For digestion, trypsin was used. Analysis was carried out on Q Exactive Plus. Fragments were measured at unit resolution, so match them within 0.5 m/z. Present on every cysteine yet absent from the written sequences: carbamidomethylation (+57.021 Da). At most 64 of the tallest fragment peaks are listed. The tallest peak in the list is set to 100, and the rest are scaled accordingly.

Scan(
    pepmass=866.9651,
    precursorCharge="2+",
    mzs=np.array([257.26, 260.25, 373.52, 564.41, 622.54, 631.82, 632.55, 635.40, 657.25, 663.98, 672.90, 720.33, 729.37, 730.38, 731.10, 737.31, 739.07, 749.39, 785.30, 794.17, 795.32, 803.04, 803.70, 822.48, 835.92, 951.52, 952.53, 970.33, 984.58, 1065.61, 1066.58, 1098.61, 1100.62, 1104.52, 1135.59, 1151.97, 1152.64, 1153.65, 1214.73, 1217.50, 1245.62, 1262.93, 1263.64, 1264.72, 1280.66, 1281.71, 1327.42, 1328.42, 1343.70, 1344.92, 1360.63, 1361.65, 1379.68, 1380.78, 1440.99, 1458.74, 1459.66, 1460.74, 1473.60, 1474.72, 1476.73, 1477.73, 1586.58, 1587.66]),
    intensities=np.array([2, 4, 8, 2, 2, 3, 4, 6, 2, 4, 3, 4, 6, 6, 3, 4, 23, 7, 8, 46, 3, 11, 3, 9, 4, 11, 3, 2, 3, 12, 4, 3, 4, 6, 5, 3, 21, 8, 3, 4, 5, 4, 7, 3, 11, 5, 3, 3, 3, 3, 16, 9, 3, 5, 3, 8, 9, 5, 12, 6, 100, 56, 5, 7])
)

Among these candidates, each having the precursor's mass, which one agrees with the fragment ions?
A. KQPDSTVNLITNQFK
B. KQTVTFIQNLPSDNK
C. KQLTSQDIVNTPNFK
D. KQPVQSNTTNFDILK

D, which is KQPVQSNTTNFDILK. Matches among the b and y ions: 11 for A, 9 for B, 10 for C and 21 for D.

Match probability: 99%
Annotation: 257.26 (b2), 260.25 (y2), 564.41 (b5-NH3), 635.40 (y5), 739.07 (y13++), 749.39 (y6), 794.17 (b14++ or y14-H2O++), 803.04 (y14++), 951.52 (y8), 952.53 (y8 13C), 984.58 (b9), 1065.61 (y9), 1066.58 (y9 13C), 1098.61 (b10), 1135.59 (y10-NH3), 1152.64 (y10), 1153.65 (y10 13C), 1245.62 (b11), 1263.64 (y11-NH3), 1264.72 (y11-NH3 13C), 1280.66 (y11), 1281.71 (y11 13C), 1343.70 (b12-NH3), 1360.63 (b12), 1361.65 (b12 13C), 1379.68 (y12), 1458.74 (y13-H2O), 1459.66 (y13-NH3), 1460.74 (y13-NH3 13C), 1473.60 (b13), 1474.72 (b13 13C), 1476.73 (y13), 1477.73 (y13 13C)